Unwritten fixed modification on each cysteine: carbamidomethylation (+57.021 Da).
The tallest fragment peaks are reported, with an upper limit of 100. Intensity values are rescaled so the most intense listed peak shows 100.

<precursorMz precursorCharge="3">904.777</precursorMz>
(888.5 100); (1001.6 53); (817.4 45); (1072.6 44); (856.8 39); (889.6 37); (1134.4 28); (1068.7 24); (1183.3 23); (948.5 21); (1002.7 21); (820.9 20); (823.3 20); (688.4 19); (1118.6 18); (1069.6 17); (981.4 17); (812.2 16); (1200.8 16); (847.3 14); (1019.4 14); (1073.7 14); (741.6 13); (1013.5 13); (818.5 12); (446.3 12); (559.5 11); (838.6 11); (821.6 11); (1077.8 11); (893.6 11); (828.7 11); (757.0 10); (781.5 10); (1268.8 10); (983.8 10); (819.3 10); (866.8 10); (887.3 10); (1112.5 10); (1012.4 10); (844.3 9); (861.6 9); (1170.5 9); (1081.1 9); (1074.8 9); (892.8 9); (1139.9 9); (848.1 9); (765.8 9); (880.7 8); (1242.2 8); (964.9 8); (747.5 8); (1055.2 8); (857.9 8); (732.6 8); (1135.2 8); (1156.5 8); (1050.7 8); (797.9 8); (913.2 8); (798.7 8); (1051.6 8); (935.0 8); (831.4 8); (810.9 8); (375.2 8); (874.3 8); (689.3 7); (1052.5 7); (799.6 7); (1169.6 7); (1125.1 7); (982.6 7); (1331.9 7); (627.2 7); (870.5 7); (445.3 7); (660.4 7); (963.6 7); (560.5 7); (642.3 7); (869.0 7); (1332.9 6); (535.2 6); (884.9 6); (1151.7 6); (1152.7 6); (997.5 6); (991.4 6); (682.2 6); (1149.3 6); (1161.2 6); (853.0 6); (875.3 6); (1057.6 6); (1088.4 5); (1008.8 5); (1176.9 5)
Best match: MVMKKESFSPSEMQAIAQ[Deamidated]ELASLR
Estimated confidence: 0.95
Alternative assignments: n/a
Matched intensity: 49%
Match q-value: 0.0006
Source protein: UPF0435 protein YfkK (yfkK, O35019)
Residues: 47-70
Order not shown by the fragments: M1-E6, S7-S9, P10-E12, S22-R24
What each peak is: y3 (375.2) | y4 (446.3) | y5 (559.5) | y6 (688.4) | y7 (817.4) | y8 (888.5) | y9 (1001.6) | y10 (1072.6) | y11 (1200.8) | y12 (1331.9) | y15²⁺ (823.3) | y18²⁺ (983.8) | b6 (747.5) | b13²⁺ (757.0) | b14²⁺ (820.9) | b15²⁺ (856.8) | b17²⁺ (948.5) | b19²⁺ (1077.8) | b20²⁺ (1134.4) | b21²⁺ (1169.6) | y8-H2O (870.5) | b9 or b19-H2O²⁺ (1068.7) | y6 isotope (689.3) | y7 isotope (818.5) | y8 isotope (889.6) | y9 isotope (1002.7) | y10 isotope (1073.7) | y12 isotope (1332.9)

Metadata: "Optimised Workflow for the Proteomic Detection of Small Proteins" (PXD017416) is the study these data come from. Species sampled: Bacillus subtilis subsp. subtilis str. 168. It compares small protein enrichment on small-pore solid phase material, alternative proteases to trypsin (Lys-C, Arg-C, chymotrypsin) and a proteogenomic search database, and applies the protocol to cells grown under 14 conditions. Sample details: strain: 168 trp+; material: cells (intracellular proteins); extract: Arg-C digest; method: LTQ Orbitrap Elite, CID. Peptides were produced with trypsin as the protease. Spectra were acquired by CID fragmentation. Expect fragment mass errors of up to 0.5 m/z.